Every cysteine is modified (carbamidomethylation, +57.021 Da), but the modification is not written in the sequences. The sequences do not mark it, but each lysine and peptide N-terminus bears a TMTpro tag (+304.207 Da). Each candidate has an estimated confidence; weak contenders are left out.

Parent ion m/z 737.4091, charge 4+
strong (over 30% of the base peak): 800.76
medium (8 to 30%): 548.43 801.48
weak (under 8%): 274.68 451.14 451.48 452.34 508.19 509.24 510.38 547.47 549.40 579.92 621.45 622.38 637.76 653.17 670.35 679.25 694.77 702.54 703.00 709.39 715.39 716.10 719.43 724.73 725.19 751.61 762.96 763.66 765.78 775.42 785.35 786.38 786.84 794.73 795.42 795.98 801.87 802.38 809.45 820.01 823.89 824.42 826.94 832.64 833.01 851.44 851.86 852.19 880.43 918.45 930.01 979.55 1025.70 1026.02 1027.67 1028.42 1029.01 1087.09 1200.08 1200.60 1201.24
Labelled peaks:
274.68: y2++
548.43: y2
549.40: y2 isotope
786.38: b9-H2O++
795.42: b9++
800.76: b17+++
824.42: b5
1200.08: b17++
Peptide: FSMPGFKGEGPDVDVNLPK
Confidence: high
Modifications: only the fixed ones | Calculated mass: 2945.6143 Da | Share of listed intensity explained: 58% | Bonds covered: 3 of 18 | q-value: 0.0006 | From protein: Neuroblast differentiation-associated protein AHNAK (AHNAK, Q09666) | Taxon: Homo sapiens | Observed mass: 2945.607 Da

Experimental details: The sample is from Homo sapiens. Sample details: material: cultured cells; mixed conditions: mesothelioma patient-derived cell lines 7T, 8T, 13T and healthy primary control cells. Protein digestion was performed with trypsin. Run on Orbitrap Fusion Lumos, fragmented with CID. The fragment scans are low resolution (about ±0.5 m/z).